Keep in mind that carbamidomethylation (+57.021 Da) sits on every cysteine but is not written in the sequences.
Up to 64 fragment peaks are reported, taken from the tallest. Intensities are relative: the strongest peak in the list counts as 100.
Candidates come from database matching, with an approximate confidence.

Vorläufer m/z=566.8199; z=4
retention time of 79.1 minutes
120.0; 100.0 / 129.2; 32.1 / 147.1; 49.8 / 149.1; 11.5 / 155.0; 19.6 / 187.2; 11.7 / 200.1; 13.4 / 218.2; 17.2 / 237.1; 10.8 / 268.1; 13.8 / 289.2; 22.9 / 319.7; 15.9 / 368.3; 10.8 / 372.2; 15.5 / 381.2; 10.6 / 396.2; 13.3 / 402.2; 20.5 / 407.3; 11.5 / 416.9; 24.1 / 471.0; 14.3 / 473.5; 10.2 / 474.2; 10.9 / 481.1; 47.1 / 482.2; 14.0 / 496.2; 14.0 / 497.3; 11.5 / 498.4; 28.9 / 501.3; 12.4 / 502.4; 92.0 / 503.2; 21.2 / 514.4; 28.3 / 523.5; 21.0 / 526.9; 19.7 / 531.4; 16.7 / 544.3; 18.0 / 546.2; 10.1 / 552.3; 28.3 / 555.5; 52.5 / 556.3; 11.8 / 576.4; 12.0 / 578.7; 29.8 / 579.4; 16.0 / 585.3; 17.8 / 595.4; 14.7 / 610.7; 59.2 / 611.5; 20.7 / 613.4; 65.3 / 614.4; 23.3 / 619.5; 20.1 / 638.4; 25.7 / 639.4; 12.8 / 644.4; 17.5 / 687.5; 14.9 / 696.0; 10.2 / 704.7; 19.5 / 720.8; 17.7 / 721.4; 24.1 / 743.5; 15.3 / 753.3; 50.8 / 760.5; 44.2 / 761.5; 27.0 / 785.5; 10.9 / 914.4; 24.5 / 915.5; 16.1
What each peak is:
y1 +K: 147.1
y2 +A: 218.2
y3 +A: 289.2
y4 +I: 402.2
y5 +V: 501.3
y6 +H: 638.4
y6 2+: 319.7
y7 +M(+15.99): 785.5
y9 2+ +PL: 498.4
y10 2+ +G: 526.9
y11 2+ +G: 555.5
y12 2+ +Q: 619.5
y14 2+ +GL: 704.7
y15 2+ +P: 753.3
y15 3+: 502.4
b6: 613.4
b7 +F: 760.5
b9 +PG: 914.4
y1-H2O: 129.2
y2-H2O: 200.1
b5-H2O: 496.2
b6-H2O: 595.4
b5 or b10 2+: 514.4
imm(F): 120.0
b6 isotope: 614.4
y6 isotope: 639.4
b7 isotope: 761.5
b9 isotope: 915.5
Rank 1: KINSAVFPGLQGGPLM(+15.99)HVIAAK
How sure: 0.99
Mods: oxidation on M16 | Formula: C103H170N28O27S | Monoisotopic mass: 2263.2511 Da | Precursor mass error: -0.3 ppm | Bonds covered: 15 of 21 | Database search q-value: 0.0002 | Neutral mass: 2263.250 Da

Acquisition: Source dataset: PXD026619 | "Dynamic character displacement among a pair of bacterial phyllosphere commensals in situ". The study's record names Rhizobium sp. Leaf68 and Sphingomonas sp. Leaf257. Two leaf commensal bacteria, Sphingomonas Leaf257 and Rhizobium Leaf68, were recovered from Arabidopsis phyllosphere after mono- or co-colonization and their proteomes compared. Growth on agar served as a reference to in planta conditions. The aim was to test whether co-occurrence shifts proteome allocation. Protease: trypsin. Acquired on Orbitrap Fusion with HCD. The fragment scans are low resolution (about ±0.5 m/z).